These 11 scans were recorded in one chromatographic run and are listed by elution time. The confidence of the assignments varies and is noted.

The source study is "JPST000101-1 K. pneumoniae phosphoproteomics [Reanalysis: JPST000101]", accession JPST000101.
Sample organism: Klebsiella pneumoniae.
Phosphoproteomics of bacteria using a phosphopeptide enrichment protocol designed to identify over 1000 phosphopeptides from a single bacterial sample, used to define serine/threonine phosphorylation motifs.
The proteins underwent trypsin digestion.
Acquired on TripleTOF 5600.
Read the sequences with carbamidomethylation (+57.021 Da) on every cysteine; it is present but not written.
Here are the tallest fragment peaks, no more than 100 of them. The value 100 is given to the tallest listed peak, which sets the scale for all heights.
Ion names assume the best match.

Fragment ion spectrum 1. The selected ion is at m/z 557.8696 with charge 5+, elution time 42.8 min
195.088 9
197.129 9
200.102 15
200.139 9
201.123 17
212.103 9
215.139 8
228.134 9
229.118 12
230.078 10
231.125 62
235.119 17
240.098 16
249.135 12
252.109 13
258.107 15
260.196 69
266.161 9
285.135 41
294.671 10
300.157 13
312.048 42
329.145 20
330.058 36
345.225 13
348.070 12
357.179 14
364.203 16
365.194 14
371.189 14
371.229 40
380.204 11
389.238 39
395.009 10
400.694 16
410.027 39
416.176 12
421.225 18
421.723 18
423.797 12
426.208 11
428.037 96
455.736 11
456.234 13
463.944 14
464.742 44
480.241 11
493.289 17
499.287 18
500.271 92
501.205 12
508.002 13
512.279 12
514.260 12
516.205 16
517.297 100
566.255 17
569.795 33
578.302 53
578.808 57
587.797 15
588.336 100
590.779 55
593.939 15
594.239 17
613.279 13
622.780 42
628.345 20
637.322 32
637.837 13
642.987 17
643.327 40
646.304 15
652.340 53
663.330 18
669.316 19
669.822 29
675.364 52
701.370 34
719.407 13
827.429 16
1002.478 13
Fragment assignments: 260.196 y2 | 389.238 y3 | 517.297 y4 | 588.336 y5 | 294.671 y5(2+) | 675.364 y6 | 266.161 b2 | 380.204 b3 | 493.289 b4 | 364.203 b6(2+) | 421.225 b7(2+) | 464.742 b8(2+) | 578.302 b10(2+) | 701.370 b12(2+) | 371.229 y3-18 | 499.287 y4-18 | 500.271 y4-17 | 1002.478 y11-98 | 249.135 b2-17 | 455.736 b8-18(2+) | 512.279 b9-18(2+) | 569.795 b10-17(2+) | 643.327 b11-17(2+) | 195.088 int(HG) | 200.102 int(AQ) | 200.139 int(NL-28) | 201.123 int(SL) | 228.134 int(NL) | 235.119 int(PH) | 240.098 int(QE-18) | 252.109 int(HN) | 258.107 int(QE) | 285.135 int(FH) | 329.145 int(AQE) | 365.194 int(HNL) | 416.176 int(SAQE) | 421.723 b7(2+) isotope | 578.808 b10(2+) isotope
Best match: KHNLPHNSLNFVFHGGSGS(ph)SAQEIK - 0.55 or KHNLPHNSLNFVFHGGS(ph)GSSAQEIK - 0.45

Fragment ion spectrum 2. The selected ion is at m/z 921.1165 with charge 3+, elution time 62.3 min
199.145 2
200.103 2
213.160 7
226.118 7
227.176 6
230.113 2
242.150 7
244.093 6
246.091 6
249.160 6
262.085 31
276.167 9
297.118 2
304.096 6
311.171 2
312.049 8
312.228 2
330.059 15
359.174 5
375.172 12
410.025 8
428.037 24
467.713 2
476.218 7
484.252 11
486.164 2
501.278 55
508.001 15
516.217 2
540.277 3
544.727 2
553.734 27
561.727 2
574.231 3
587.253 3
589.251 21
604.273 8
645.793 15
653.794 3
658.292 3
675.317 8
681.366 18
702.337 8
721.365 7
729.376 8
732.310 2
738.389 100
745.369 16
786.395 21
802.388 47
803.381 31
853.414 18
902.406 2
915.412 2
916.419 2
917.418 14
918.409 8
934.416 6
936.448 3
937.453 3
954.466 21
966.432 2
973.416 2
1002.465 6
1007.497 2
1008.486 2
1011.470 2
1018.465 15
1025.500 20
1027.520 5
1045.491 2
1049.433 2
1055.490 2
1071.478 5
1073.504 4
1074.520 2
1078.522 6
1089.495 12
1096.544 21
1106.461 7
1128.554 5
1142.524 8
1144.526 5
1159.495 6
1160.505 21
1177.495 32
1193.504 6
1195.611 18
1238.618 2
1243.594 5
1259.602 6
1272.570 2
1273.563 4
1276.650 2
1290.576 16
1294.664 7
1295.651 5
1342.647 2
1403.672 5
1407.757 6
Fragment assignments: 276.167 y2 | 501.278 y4 | 745.369 y6 | 802.388 y7 | 917.418 y8 | 1018.465 y9 | 1089.495 y10 | 1259.602 y12 | 262.085 b2 | 375.172 b3 | 476.218 b4 | 604.273 b6 | 675.317 b7 | 803.381 b8 | 934.416 b9 | 1049.433 b10 | 1106.461 b11 | 1177.495 b12 | 1290.576 b13 | 1403.672 b14 | 484.252 y4-17 | 681.366 y6-64 | 738.389 y7-64 | 853.414 y8-64 | 954.466 y9-64 | 1025.500 y10-64 | 1071.478 y10-18 | 1096.544 y11-64 | 1142.524 y11-18 | 1195.611 y12-64 | 1407.757 y14-64 | 311.171 b3-64 | 516.217 b5-17 | 540.277 b6-64 | 587.253 b6-17 | 658.292 b7-17 | 916.419 b9-18 | 1159.495 b12-18 | 1272.570 b13-18 | 1273.563 b13-17 | 200.103 int(GAA) | 230.113 int(TGA) | 242.150 int(GAI) | 244.093 int(DGA) | 304.096 int(MDG) | 312.228 int(LVV)
Best match: NM(ox)ITGAAQMDGAILVVAATDGPM(ox)PQTR - 0.99
PTMs: oxidation on M2 and oxidation on M23; Chemical formula: C114H193N33O40S3; Calculated monoisotopic mass: 2760.3245 Da; Bonds covered: 20 of 26; Source protein: Elongation factor Tu (tufA, A6TEX7); Position in protein: 91-117; Residues the ladder does not order: N1-M2, G5-A6, V16-A17, P22-M23, P24-Q25, T26-R27

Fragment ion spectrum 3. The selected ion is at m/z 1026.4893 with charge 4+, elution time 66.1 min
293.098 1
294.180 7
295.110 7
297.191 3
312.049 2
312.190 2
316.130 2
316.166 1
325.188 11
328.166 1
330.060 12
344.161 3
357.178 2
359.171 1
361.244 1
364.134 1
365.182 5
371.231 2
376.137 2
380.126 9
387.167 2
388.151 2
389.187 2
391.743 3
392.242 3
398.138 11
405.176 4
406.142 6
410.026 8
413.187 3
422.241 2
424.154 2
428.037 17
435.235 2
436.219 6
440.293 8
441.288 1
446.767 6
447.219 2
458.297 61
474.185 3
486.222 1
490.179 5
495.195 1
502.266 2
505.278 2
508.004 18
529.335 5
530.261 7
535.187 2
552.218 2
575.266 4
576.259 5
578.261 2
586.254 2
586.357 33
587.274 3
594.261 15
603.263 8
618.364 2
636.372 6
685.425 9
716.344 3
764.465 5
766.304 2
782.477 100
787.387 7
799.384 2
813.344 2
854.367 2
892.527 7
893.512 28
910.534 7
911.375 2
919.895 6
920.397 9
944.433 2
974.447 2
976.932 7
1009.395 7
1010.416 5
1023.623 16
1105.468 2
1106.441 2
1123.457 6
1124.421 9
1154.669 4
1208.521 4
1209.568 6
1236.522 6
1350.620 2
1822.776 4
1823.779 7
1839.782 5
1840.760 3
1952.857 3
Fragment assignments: 361.244 y3 | 458.297 y4 | 529.335 y5 | 586.357 y6 | 685.425 y7 | 782.477 y8 | 391.743 y8(2+) | 910.534 y9 | 1023.623 y10 | 1154.669 y11 | 398.138 b3 | 495.195 b4 | 594.261 b5 | 440.293 y4-18 | 764.465 y8-18 | 892.527 y9-18 | 893.512 y9-17 | 446.767 y9-18(2+) | 380.126 b3-18 | 530.261 b5-64 | 294.180 int(PVP) | 312.190 int(PTL) | 325.188 int(QPV) | 344.161 int(M(ox)PV) | 357.178 int(DIQ) | 376.137 int(PMM(ox)) | 387.167 int(QEF-18) | 405.176 int(QEF) | 422.241 int(PVGAP) | 486.222 int(DIQE) | 490.179 int(PMM(ox)N) | 603.263 int(PMM(ox)NI) | 716.344 int(PMM(ox)NII) | 392.242 y8(2+) isotope
Best match: YSM(ox)PVPMM(ox)NIINGGEHADNNVDIQEFMIQPVGAPTLK - 0.40 or YSM(ox)PVPM(ox)MNIINGGEHADNNVDIQEFMIQPVGAPTLK - 0.25 or YSM(ox)PVPMMNIINGGEHADNNVDIQEFM(ox)IQPVGAPTLK - 0.20
Source protein: Enolase (eno, A6TD53); Position in protein: 144-180

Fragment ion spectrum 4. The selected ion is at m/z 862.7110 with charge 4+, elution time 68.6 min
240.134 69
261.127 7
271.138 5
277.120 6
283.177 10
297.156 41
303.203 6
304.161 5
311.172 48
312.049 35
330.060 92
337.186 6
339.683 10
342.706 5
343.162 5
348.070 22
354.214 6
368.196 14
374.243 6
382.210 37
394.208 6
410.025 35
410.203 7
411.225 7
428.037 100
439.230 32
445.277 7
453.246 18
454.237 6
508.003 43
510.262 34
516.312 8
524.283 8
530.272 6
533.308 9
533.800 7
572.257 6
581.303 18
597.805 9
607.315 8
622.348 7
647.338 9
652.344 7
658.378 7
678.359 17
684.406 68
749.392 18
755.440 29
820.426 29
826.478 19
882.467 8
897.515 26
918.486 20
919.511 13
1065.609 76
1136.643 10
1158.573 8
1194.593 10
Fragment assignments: 303.203 y3 | 374.243 y4 | 445.277 y5 | 516.312 y6 | 684.406 y8 | 342.706 y8(2+) | 755.440 y9 | 826.478 y10 | 897.515 y11 | 1065.609 y13 | 533.308 y13(2+) | 1136.643 y14 | 658.378 b7 | 240.134 int(AAP) | 271.138 int(AQA) | 297.156 int(PAQ) | 311.172 int(AAPA) | 368.196 int(APAQ) | 382.210 int(PAAAA) | 439.230 int(PAQAA)
Best match: VSTGSLIM(ox)IFEVAGAAPAAAPAQAAAPAAAAPAAAAGVK - 0.90
PTMs: oxidation on M8; Chemical formula: C153H251N41O47S; Calculated monoisotopic mass: 3446.8232 Da; Bonds covered: 11 of 38; Residues the ladder does not order: V1-I7, M8-A25, P27-A28, P32-A33, G37-K39

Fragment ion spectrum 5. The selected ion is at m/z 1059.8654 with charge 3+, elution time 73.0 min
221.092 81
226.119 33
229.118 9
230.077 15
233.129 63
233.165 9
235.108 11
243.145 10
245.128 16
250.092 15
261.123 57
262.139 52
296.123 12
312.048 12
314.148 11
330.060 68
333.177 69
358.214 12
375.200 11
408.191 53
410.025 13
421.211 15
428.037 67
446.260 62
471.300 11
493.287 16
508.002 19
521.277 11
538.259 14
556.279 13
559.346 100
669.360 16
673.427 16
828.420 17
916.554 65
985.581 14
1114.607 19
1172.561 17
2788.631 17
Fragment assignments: 262.139 y2 | 333.177 y3 | 446.260 y4 | 559.346 y5 | 916.554 y8 | 221.092 b2 | 421.211 b4 | 985.581 y9-98 | 493.287 y9-98(2+) | 1114.607 y10-98 | 229.118 int(VE) | 233.129 int(PY-28) | 243.145 int(NK) | 245.128 int(PF) | 261.123 int(PY) | 358.214 int(PFI) | 375.200 int(FIN) | 408.191 int(PYF) | 471.300 int(PFIL) | 521.277 int(PYFI)
Best match: GYLSPYFINKPDTGAVELES(ph)PFILLADK - 0.90
PTMs: phosphorylation on S20; Chemical formula: C146H222N31O46P; Calculated monoisotopic mass: 3176.5723 Da; Bonds covered: 7 of 27; Residues the ladder does not order: G1-Y2, L3-S4, P5-S20, P21-I23, D27-K28

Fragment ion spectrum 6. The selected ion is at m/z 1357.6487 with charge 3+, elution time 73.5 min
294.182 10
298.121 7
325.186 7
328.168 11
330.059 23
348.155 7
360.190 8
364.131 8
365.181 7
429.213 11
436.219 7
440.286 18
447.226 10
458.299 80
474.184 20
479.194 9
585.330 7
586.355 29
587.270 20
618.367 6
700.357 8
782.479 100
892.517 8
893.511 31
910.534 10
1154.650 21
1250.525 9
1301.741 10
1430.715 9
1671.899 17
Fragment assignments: 458.299 y4 | 586.355 y6 | 782.479 y8 | 910.534 y9 | 1154.650 y11 | 1301.741 y12 | 1671.899 y15 | 479.194 b4 | 440.286 y4-18 | 892.517 y9-18 | 893.511 y9-17 | 364.131 b3-18 | 294.182 int(PVP) | 325.186 int(QPV) | 328.168 int(MPV) | 474.184 int(PMMN) | 587.270 int(PMMNI)
Best match: YSMPVPMMNIINGGEHADNNVDIQEFMIQPVGAPTLK - 0.60 or something else - 0.40

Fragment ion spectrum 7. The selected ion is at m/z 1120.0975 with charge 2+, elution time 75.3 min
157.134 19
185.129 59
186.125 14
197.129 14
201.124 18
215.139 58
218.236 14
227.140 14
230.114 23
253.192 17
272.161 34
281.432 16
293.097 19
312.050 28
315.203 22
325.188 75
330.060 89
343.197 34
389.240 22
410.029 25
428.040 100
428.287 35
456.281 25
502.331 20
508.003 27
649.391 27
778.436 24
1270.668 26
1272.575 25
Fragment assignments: 389.240 y3 | 502.331 y4 | 649.391 y5 | 778.436 y6 | 185.129 b2 | 456.281 b5 | 157.134 a2 | 428.287 a5 | 272.161 int(ITG)
Best match: ALITGITGQDGSYLAEFLLEK - 0.90
PTMs: none; Chemical formula: C102H163N23O33; Calculated monoisotopic mass: 2238.1784 Da; Bonds covered: 6 of 20; Source protein: GDP-mannose 4,6-dehydratase (gmd, Q5KQY5); Position in protein: 16-36; Residues the ladder does not order: A1-L2, I3-G5, I6-A15, L19-K21

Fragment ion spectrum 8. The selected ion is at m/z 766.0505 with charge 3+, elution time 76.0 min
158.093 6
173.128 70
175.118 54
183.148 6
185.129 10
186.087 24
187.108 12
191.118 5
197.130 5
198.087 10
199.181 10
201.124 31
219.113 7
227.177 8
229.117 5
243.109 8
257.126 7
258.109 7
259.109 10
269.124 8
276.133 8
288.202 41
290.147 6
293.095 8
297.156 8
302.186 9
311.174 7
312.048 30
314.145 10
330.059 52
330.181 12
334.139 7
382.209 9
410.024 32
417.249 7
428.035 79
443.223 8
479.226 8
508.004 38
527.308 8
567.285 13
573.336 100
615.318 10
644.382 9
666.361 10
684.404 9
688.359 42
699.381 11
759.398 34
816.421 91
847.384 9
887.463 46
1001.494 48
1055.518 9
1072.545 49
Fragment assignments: 175.118 y1 | 288.202 y2 | 417.249 y3 | 573.336 y5 | 688.359 y6 | 759.398 y7 | 816.421 y8 | 887.463 y9 | 1001.494 y10 | 1072.545 y11 | 201.124 b2 | 443.223 b5 | 158.093 y1-17 | 1055.518 y11-17 | 297.156 b4-18 | 567.285 b7-18 | 666.361 b8-18 | 173.128 a2 | 185.129 int(IA) | 186.087 int(GQ) | 229.117 int(VE) | 243.109 int(GGQ) | 257.126 int(GQA) | 314.145 int(GGQA)
Best match: SLGGQAAVLS(ph)FIANAGADGVEIR - 0.95
PTMs: phosphorylation on S10; Chemical formula: C96H159N28O35P; Calculated monoisotopic mass: 2295.1260 Da; Bonds covered: 12 of 22; Source protein: Epimerase KguE (FME62_17100, A0A330X1B2); Position in protein: 19-41; Residues the ladder does not order: S1-L2, G3-Q5, A6-I12, G19-V20

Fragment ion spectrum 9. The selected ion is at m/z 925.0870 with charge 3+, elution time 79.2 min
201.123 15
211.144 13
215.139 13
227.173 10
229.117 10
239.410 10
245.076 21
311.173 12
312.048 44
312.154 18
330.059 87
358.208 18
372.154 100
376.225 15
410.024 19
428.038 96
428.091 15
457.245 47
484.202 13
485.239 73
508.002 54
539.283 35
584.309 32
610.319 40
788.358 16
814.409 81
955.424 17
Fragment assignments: 539.283 y4 | 610.319 y5 | 814.409 y7 | 372.154 b3 | 485.239 b4 | 584.309 b5 | 358.208 y3-18 | 457.245 a4 | 201.123 int(SI) | 211.144 int(PI) | 229.117 int(LD) | 245.076 int(ED)
Best match: (pyro)-QYPIVSIEDGLDESDWEGFAYQTK - 0.90
PTMs: cyclisation to pyroglutamate on the N-terminus; Chemical formula: C126H177N27O44; Calculated monoisotopic mass: 2772.2443 Da; Bonds covered: 6 of 23; Source protein: Enolase (eno, A6TD53); Position in protein: 283-306; Residues the ladder does not order: Q1-P3, S6-E17, G18-F19, Y21-K24

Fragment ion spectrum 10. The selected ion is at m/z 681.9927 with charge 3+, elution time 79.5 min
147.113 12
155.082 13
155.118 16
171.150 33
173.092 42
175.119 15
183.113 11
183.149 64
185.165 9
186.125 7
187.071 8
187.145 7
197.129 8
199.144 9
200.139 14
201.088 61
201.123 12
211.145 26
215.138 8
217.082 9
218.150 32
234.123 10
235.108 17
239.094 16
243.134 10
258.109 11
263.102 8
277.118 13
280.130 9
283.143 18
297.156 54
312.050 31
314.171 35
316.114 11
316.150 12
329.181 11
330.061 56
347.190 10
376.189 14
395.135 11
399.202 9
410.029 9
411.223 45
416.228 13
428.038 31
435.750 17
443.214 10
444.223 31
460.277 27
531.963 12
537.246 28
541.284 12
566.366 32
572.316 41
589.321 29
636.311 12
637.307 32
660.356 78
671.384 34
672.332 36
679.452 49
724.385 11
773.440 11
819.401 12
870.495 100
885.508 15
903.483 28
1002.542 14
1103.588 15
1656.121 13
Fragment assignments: 147.113 y1 | 218.150 y2 | 347.190 y3 | 460.277 y4 | 589.321 y5 | 660.356 y6 | 773.440 y7 | 870.495 y8 | 435.750 y8(2+) | 395.135 b3 | 200.139 y2-18 | 201.123 y2-17 | 329.181 y3-18 | 183.113 b2-98 | 297.156 b3-98 | 444.223 b4-98 | 672.332 b6-98 | 819.401 b7-98 | 314.171 int(IAE) | 376.189 int(FLD) | 411.223 int(PIAE) | 443.214 int(AELE)
Best match: S(ph)LNFLDFEQPIAELEAK - 0.99
PTMs: phosphorylation on S1; Chemical formula: C90H139N20O32P; Calculated monoisotopic mass: 2042.9602 Da; Bonds covered: 9 of 16; Source protein: Acetyl-coenzyme A carboxylase carboxyl transferase subunit alpha (accA, A6T4Y7); Position in protein: 2-18; Residues the ladder does not order: S1-N3, F4-Q9

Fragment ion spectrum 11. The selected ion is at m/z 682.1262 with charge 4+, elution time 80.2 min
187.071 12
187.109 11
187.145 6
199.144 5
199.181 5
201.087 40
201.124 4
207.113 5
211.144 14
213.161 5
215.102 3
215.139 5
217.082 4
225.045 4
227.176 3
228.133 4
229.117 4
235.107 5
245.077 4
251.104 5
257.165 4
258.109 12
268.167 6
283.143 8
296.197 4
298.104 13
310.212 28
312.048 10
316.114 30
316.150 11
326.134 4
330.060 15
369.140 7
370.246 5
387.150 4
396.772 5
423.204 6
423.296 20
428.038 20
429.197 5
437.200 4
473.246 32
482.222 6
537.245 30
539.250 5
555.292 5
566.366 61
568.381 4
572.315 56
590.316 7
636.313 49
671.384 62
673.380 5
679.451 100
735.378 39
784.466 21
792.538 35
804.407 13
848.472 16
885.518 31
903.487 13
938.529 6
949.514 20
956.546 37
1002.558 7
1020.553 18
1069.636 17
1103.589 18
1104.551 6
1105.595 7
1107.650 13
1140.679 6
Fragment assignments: 423.204 y3 | 537.245 y4 | 636.313 y5 | 735.378 y6 | 848.472 y7 | 949.514 y8 | 1020.553 y9 | 257.165 b3 | 566.366 b6 | 679.451 b7 | 792.538 b8 | 396.772 b8(2+) | 1107.650 b11 | 473.246 y4-64 | 572.315 y5-64 | 671.384 y6-64 | 784.466 y7-64 | 885.518 y8-64 | 1002.558 y9-18 | 1069.636 y10-64 | 1140.679 y11-64 | 258.109 int(GEA) | 298.104 int(AED-18) | 310.212 int(PLV) | 316.114 int(AED) | 387.150 int(EGEA) | 423.296 int(PLVI) | 429.197 int(IAED)
Best match: AGKPLVIIAEDVEGEALATLVVNTM(ox)R - 0.90
PTMs: oxidation on M25; Chemical formula: C119H205N31O39S; Calculated monoisotopic mass: 2724.4732 Da; Bonds covered: 12 of 25; Residues the ladder does not order: A1-K3, P4-V6, A9-D11, V12-L17, T24-R26